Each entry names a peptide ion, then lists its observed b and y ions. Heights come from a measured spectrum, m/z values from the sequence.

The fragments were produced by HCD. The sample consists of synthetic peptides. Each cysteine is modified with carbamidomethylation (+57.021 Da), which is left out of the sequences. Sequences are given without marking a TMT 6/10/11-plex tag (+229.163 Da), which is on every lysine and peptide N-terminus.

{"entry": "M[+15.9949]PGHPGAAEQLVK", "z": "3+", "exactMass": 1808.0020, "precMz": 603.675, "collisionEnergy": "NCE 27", "mz": [334.673,376.276,377.206,411.710,447.229,475.344,482.747,547.269,571.343,588.428,611.298,667.840,668.339,716.487,717.374,845.529,916.567,987.604], "i": [9,32,6,9,21,47,26,35,100,26,44,38,62,18,15,12,9,3], "annotation": ["b_4(2+)","y_1","b_1","b_6(2+)","b_7(2+)","y_2","b_8(2+)","b_9(2+)","y_9(2+)","y_3","b_10(2+)","b_11(2+)","b_4","y_4","b_12(2+)","y_5","y_6","y_7"]}

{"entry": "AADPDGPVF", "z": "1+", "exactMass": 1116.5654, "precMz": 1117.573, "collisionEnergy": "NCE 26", "mz": [301.207,362.207,372.244,419.229,487.271,584.324,631.309,699.351,746.336,756.373,817.373,853.425,952.494], "i": [3,1,5,1,100,1,13,67,3,12,1,2,23], "annotation": ["b_1","y_3","b_2","y_4","b_3","b_4","y_6","b_5","y_7","b_6","y_8","b_7","b_8"]}

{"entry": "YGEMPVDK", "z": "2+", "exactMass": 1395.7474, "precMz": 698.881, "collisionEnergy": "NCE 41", "mz": [376.276,393.234,450.255,491.303,579.298,590.371,687.424,710.338,807.391,818.464,906.459,947.507,1004.528,1021.486], "i": [81,24,20,22,100,4,57,34,7,12,5,2,10,14], "annotation": ["y_1","b_1","b_2","y_2","b_3","y_3","y_4","b_4","b_5","y_5","b_6","y_6","y_7","b_7"]}